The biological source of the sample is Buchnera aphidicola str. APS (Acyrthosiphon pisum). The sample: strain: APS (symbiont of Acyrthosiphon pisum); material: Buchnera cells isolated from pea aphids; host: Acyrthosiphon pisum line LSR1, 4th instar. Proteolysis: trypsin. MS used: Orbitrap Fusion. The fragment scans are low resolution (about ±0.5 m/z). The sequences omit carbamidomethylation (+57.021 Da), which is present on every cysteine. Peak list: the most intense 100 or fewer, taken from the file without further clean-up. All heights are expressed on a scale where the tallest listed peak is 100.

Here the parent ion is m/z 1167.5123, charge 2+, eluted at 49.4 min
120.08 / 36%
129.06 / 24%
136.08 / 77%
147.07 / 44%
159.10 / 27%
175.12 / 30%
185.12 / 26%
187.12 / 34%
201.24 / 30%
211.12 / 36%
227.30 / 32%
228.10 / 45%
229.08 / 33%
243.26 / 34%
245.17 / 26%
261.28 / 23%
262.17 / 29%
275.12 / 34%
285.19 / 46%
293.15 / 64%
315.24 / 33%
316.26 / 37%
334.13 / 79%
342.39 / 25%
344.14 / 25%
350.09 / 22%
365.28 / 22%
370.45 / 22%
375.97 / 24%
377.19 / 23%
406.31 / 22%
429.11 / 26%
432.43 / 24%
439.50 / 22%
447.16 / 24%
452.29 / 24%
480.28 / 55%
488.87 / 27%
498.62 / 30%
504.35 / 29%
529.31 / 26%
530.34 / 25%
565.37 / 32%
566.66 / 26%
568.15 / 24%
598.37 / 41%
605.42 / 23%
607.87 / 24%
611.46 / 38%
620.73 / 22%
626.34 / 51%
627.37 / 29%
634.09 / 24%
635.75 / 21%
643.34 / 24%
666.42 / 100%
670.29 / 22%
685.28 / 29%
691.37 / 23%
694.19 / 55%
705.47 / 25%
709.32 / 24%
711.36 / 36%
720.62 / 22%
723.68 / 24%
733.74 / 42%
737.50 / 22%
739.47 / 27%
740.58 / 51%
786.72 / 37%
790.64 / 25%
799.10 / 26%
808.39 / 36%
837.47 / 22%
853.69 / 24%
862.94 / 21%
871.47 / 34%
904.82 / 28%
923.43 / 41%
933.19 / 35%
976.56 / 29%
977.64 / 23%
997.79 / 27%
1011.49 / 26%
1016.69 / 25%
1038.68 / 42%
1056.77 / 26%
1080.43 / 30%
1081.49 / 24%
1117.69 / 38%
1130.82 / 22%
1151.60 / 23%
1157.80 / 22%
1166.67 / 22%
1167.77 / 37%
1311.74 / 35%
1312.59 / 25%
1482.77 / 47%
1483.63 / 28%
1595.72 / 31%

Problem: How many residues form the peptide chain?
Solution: Its length is 21 residues.

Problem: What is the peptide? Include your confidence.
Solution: FGEYEILGNCLDDAAGEAFDK
How sure: near certain, 99%
Other contenders: none in contention

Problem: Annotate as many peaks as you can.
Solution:
129.06: y1-H2O
136.08: immonium Y
147.07: y1
187.12: b2-H2O
245.17: y2-NH3
262.17: y2
316.26: b3-H2O
334.13: b3
480.28: y4
626.34: b5
666.42: y6
737.50: y7
739.47: b6
808.39: y8
923.43: y9
1038.68: y10
1151.60: y11
1311.74: y12
1312.59: y12 M+1
1482.77: y14
1483.63: y14 M+1
1595.72: y15